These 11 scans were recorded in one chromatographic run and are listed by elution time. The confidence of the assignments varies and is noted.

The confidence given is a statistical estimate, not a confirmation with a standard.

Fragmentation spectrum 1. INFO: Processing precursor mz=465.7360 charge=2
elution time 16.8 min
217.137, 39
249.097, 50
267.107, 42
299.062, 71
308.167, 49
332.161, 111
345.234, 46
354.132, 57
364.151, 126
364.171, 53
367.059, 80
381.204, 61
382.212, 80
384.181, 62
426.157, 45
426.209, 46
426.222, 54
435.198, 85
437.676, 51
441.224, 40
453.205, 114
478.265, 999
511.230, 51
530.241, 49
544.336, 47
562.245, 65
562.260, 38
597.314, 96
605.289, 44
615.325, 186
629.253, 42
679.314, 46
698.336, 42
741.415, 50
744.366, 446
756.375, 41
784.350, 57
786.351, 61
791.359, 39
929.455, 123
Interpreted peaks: 478.265 y4, 615.325 y5 +H, 308.167 y5^2, 744.366 y6 +E, 453.205 b4, 784.350 b7 +PFS, 597.314 y5-H2O, 364.171 y6-NH3^2, 435.198 b4-H2O, 679.314 b6-H2O, 249.097 internal EH-H2O, 267.107 internal EH, 332.161 internal PFS, 511.230 internal EHPF
What it could be:
  SVEHPFSK (0.99)
Formula: C42H63N11O13
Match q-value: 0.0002
Taxon: Caulobacter vibrioides
Measured neutral mass: 929.457 Da
Residues the ladder does not order: S1-V2, P5-S7

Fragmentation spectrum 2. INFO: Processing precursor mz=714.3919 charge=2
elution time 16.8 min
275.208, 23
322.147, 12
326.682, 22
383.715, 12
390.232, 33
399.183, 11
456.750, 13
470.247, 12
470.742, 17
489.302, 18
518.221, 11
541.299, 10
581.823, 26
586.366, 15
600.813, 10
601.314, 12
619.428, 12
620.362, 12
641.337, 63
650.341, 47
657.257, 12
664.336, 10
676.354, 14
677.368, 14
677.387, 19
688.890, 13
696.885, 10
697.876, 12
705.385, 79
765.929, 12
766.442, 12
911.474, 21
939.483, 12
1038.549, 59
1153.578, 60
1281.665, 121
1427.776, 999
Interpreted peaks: 275.208 y2 +KK, 390.232 y3 +D, 489.302 y4 +V, 939.483 b8, 470.247 b8^2, 1038.549 b9 +V, 1153.578 b10 +D, 1281.665 b11 +K, 641.337 b11^2, 581.823 y10-NH3^2, 601.314 b5-NH3, 705.385 precursor-H2O^2, 1427.776 precursor
What it could be:
  FTVNRSPHVDKK (0.90)
Formula: C63H102N20O18
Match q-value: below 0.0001
Taxon: Caulobacter vibrioides
Measured neutral mass: 1426.769 Da
Residues the ladder does not order: F1-H8

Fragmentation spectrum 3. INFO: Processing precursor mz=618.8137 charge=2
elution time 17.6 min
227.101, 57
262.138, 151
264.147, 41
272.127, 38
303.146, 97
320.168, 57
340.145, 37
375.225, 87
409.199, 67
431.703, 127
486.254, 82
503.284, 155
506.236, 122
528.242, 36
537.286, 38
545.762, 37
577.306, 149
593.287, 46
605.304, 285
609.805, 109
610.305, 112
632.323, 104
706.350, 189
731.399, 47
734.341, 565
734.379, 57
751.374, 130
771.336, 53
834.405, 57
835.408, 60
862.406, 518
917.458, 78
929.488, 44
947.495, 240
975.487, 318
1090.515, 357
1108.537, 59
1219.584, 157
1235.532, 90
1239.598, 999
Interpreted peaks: 262.138 y2 +DK, 375.225 y3 +I, 503.284 y4 +Q, 632.323 y5 +E, 731.399 y6 +V, 917.458 y8 +EG, 537.286 y9^2 +R, 320.168 b2 +YR, 506.236 b4 +EG, 605.304 b5 +V, 734.341 b6 +E, 862.406 b7 +Q, 431.703 b7^2, 975.487 b8 +I, 1090.515 b9 +D, 545.762 b9^2, 486.254 y4-NH3, 303.146 b2-NH3, 577.306 a5, 706.350 a6, 834.405 a7, 947.495 a8, 609.805 precursor-H2O^2, 610.305 precursor-NH3^2, 835.408 a7 13C
What it could be:
  YREGVEQIDK (0.99)
Formula: C53H85N15O19
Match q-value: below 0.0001
Taxon: Caulobacter vibrioides
Measured neutral mass: 1235.613 Da
Residues the ladder does not order: E3-G4

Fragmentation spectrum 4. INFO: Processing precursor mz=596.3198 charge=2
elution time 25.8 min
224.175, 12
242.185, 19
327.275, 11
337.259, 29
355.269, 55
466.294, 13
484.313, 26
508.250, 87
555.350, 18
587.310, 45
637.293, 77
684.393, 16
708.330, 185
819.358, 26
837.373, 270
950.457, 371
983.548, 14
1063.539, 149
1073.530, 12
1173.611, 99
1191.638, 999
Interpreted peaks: 508.250 y4, 637.293 y5 +E, 708.330 y6 +A, 837.373 y7 +E, 950.457 y8 +I, 1063.539 y9 +L, 242.185 b2 +KL, 355.269 b3 +I, 484.313 b4 +E, 555.350 b5 +A, 684.393 b6 +E, 819.358 y7-H2O, 224.175 b2-H2O, 337.259 b3-H2O, 327.275 a3, 587.310 precursor-H2O^2, 1191.638 precursor
What it could be:
  KLIEAEGFER (0.99)
Formula: C53H86N14O17
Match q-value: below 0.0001
Taxon: Caulobacter vibrioides
Measured neutral mass: 1190.625 Da
Residues the ladder does not order: G7-R10

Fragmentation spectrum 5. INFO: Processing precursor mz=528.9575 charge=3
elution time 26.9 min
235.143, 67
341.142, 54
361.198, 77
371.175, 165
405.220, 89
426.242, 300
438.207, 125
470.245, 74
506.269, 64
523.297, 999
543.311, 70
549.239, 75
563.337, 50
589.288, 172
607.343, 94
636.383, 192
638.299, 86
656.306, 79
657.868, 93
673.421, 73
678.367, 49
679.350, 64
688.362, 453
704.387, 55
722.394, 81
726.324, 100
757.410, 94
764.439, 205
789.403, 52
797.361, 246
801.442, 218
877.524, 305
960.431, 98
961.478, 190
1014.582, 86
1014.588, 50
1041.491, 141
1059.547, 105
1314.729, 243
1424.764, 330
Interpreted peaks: 426.242 y4, 523.297 y5 +P, 636.383 y6 +I, 764.439 y7 +Q, 877.524 y8 +I, 1014.582 y9 +H, 543.311 y10^2 +A, 607.343 y11^2 +Q, 1314.729 y12 +T, 657.868 y12^2, 757.410 y14^2 +AQ, 506.269 y5-NH3, 1424.764 y13-H2O, 438.207 internal TQAH
What it could be:
  AAQTQAHIQIPPGPR (0.99)
Formula: C69H113N23O20
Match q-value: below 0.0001
Taxon: Caulobacter vibrioides
Measured neutral mass: 1583.851 Da
Residues the ladder does not order: A2-Q3, P12-R15

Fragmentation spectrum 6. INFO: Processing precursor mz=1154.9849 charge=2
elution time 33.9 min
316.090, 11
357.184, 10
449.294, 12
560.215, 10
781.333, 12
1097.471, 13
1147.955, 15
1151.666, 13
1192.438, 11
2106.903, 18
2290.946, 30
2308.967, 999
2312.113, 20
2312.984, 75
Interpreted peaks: 781.333 y7, 1192.438 y10 +HC(+57.02)N, 2106.903 y19, 1097.471 y20^2 +S, 2308.967 precursor
What it could be:
  DSLSAGC(+57.02)DVVLHC(+57.02)NGDMAEMK (0.60)
Measured neutral mass: 2307.955 Da

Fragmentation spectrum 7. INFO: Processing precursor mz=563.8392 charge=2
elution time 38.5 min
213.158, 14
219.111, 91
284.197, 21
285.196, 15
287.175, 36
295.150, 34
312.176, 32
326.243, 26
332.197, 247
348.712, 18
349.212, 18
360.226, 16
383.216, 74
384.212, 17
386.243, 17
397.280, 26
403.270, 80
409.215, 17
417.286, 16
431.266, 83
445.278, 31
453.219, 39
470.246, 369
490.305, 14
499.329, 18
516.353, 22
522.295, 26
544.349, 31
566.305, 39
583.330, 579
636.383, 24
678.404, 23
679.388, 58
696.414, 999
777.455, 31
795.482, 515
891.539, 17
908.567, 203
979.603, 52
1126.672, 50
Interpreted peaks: 312.176 y2 +HR, 383.216 y3 +A, 470.246 y4 +S, 583.330 y5 +L, 696.414 y6 +L, 348.712 y6^2, 795.482 y7 +V, 908.567 y8 +L, 979.603 y9 +A, 490.305 y9^2, 219.111 b2 +FA, 332.197 b3 +L, 431.266 b4 +V, 544.349 b5 +L, 295.150 y2-NH3, 453.219 y4-NH3, 566.305 y5-NH3, 678.404 y6-H2O, 679.388 y6-NH3, 891.539 y8-NH3, 403.270 a4, 516.353 a5, 1126.672 precursor, 213.158 internal LV, 284.197 internal ALV, 326.243 internal LVL, 397.280 internal ALVL
What it could be:
  FALVLLSAHR (0.99)
Formula: C53H87N15O12
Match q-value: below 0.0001
Taxon: Caulobacter vibrioides
Measured neutral mass: 1125.664 Da
Residues the ladder does not order: H9-R10

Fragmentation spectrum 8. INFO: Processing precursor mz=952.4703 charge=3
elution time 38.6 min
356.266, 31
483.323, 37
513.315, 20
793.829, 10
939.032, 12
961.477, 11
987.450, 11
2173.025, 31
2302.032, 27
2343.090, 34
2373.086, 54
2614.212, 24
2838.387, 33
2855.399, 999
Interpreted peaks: 513.315 y4, 987.450 y15^2, 2173.025 y17 +AQ, 2302.032 y18 +E, 2373.086 y19 +A, 2614.212 y22 +AAV, 483.323 b5, 2343.090 b20, 2855.399 precursor
What it could be:
  KLAAVAEAQFNQFHWYHEGDQPLR (0.90)
Formula: C131H187N37O36
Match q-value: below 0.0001
Taxon: Caulobacter vibrioides
Measured neutral mass: 2854.389 Da
Residues the ladder does not order: K1-L2, A3-V5, A8-Q9, F10-D20, Q21-R24

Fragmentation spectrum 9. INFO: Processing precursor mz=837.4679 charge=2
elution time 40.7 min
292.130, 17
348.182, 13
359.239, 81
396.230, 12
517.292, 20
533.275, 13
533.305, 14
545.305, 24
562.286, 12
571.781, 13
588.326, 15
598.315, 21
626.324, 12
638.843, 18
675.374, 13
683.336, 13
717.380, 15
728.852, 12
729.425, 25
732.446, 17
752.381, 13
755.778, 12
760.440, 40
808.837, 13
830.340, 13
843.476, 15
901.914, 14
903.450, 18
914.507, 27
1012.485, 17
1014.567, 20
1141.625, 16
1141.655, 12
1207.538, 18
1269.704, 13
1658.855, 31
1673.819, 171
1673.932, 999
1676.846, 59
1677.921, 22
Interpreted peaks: 359.239 y3 +AIR, 545.305 y5 +AD, 729.425 y7 +AI, 843.476 y8 +N, 914.507 y9 +A, 1141.625 y11 +QV, 1269.704 y12 +Q, 533.305 b4, 760.440 b6 +QV, 732.446 a6, 1673.932 precursor
What it could be:
  KLYQQVANAIADAIR (0.90)
Formula: C74H124N22O22
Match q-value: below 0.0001
Taxon: Caulobacter vibrioides
Measured neutral mass: 1672.921 Da
Residues the ladder does not order: K1-Y3, Q5-V6, A9-I10, A11-D12, A13-R15

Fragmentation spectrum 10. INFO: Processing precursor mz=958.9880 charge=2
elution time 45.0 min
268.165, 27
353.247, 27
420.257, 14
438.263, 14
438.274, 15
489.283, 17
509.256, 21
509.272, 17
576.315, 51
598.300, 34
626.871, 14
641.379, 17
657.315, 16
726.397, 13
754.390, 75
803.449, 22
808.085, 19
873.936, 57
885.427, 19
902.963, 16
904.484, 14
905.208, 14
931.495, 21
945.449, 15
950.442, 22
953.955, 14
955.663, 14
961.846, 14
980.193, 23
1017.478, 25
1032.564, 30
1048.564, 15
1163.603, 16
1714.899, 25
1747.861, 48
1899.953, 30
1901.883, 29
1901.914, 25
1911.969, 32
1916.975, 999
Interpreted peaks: 576.315 y5, 803.449 y8 +GAV, 931.495 y10 +GA, 1032.564 y11 +T, 1163.603 y12 +M, 873.936 y18^2, 268.165 b3 +LGP, 438.274 b5 +LG, 598.300 b6 +C(+57.02), 754.390 b8 +GV, 885.427 b9 +M, 420.257 b5-H2O, 726.397 a8, 1916.975 precursor
What it could be:
  LGPLGC(+57.02)GVMTGAGAVMNALK (0.90)
Formula: C81H141N23O24S3
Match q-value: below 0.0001
Taxon: Caulobacter vibrioides
Measured neutral mass: 1915.961 Da
Residues the ladder does not order: L1-G2, L4-G5, G7-V8, G11-A12, G13-V15, M16-K20

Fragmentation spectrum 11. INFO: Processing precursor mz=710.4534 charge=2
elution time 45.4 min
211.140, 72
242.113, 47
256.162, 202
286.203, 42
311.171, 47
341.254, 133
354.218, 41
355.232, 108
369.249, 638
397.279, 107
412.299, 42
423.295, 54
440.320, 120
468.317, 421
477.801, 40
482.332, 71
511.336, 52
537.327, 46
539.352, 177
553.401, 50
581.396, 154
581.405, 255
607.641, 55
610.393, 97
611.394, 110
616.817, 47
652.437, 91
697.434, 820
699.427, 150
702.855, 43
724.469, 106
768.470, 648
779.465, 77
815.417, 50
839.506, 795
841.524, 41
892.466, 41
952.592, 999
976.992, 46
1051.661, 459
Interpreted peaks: 697.434 y6, 768.470 y7 +A, 839.506 y8 +A, 952.592 y9 +I, 1051.661 y10 +V, 256.162 b3 +AAI, 369.249 b4 +L, 468.317 b5 +V, 581.405 b6 +I, 652.437 b7 +A, 511.336 y4-H2O, 341.254 a4, 440.320 a5, 311.171 internal AAPA, 355.232 internal LLQ, 397.279 internal AILV
What it could be:
  AAILVIAAPALLQR (0.90)
Formula: C66H118N18O16
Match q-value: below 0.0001
Taxon: Caulobacter vibrioides
Measured neutral mass: 1418.892 Da
Residues the ladder does not order: A1-I3, P9-R14

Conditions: Sample organism: Caulobacter vibrioides NA1000. The sample: strain: NA1000; material: whole cells. Peptides were generated by digestion with trypsin. Acquisition was done on timsTOF Pro.